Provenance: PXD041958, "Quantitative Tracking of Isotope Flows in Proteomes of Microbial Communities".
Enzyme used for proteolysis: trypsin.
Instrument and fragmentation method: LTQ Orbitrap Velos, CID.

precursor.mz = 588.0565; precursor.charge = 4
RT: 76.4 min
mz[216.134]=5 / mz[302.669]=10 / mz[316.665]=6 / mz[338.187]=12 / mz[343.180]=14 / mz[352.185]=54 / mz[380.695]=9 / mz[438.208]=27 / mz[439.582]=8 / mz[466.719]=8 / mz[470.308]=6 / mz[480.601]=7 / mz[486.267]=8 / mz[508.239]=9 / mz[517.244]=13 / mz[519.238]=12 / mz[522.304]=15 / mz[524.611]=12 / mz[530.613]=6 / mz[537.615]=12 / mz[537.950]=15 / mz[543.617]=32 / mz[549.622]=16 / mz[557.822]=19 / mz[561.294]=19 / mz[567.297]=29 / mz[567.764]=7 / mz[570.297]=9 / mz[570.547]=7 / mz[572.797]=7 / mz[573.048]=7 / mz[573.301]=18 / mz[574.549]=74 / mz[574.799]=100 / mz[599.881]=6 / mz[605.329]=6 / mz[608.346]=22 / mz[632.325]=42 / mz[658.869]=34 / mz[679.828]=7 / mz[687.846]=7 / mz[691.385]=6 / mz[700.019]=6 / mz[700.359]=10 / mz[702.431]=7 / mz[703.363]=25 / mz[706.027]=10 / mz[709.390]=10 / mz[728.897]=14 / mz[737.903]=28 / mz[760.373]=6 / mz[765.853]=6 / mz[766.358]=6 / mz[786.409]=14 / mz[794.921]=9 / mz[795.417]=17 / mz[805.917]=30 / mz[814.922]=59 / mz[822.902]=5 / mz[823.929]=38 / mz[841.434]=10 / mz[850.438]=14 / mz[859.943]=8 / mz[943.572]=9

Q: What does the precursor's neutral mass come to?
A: Multiplying (m/z − 1.00728) by 4 gives a neutral mass of 2348.197 Da.

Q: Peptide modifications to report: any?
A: Negative.

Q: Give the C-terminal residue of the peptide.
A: Arginine (R).

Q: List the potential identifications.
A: SKTSDIAGDGTTTATVLAHAIYR
Chance of being right: 99%

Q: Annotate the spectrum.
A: b2 (216.134), b6^2 (316.665), b7-H2O^2 (343.180), b7^2 (352.185), b8^2 (380.695), b9^2 (438.208), y12^3 (439.582), b10^2 (466.719), b11-H2O^2 (508.239), b11^2 (517.244), b5 (519.238), y4 (522.304), y15^3 (530.613), y16^3 (549.622), y10^2 (557.822), b12^2 (567.764), y17^3 (573.301), y11^2 (608.346), b6 (632.325), y12^2 (658.869), b7 (703.363), y13^2 (709.390), y14-H2O^2 (728.897), y14^2 (737.903), y15-H2O^2 (786.409), y15^2 (795.417), y16-H2O^2 (814.922), y16^2 (823.929), y17-H2O^2 (850.438)

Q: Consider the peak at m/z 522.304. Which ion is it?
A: m/z 522.304 is assigned as y4, that is, the last 4 residues (AIYR), charge 1+.